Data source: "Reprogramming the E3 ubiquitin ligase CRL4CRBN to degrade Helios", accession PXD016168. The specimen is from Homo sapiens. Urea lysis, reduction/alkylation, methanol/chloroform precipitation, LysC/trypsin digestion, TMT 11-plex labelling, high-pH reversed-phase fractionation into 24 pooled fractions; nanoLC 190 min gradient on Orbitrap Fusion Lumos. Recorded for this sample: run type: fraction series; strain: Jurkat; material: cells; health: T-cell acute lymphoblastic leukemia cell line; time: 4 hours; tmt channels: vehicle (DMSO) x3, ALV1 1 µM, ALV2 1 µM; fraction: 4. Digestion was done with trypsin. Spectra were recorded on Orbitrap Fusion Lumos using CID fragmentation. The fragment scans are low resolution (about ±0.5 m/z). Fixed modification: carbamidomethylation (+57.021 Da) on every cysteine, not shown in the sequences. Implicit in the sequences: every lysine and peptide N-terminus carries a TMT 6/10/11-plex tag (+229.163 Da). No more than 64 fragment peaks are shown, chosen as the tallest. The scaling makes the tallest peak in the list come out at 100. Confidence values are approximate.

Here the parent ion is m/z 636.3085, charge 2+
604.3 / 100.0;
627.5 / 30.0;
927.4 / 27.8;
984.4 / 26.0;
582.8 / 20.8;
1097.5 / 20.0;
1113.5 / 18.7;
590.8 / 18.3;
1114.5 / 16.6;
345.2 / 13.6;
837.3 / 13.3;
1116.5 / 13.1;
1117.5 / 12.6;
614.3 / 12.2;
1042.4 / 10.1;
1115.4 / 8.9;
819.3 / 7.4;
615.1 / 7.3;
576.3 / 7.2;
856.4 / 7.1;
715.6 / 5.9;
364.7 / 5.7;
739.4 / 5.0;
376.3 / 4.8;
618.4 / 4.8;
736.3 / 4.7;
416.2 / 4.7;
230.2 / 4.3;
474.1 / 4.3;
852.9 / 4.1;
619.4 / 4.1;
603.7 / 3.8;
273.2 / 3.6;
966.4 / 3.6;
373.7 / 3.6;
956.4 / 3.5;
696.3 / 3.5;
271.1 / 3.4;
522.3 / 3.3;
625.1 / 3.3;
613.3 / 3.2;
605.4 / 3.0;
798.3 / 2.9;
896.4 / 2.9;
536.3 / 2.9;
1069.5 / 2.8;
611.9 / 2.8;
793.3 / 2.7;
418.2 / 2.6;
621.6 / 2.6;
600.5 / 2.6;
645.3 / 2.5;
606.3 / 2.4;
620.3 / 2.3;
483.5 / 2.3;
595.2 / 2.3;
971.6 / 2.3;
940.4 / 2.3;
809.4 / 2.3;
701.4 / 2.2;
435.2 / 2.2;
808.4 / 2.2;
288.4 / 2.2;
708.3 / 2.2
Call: DACCTFLR
Certainty: 0.99
Monoisotopic mass: 1270.6001 Da
Cleavages seen: 7 of 7
Observed mass: 1270.602 Da
Residues whose order the peaks leave open: none
Peak identities: precursor-H2O²⁺ = 627.5, y7 = 927.4, b6 = 984.4, b7 = 1097.5, b1 = 345.2, b5 = 837.3, b5-H2O = 819.3, b3 = 576.3, y6 = 856.4, b4 = 736.3, b2 = 416.2, b6-H2O = 966.4, a6 = 956.4, y5 = 696.3, y2-NH3 = 271.1, y4 = 536.3, a7 = 1069.5, y3-NH3 = 418.2, y3 = 435.2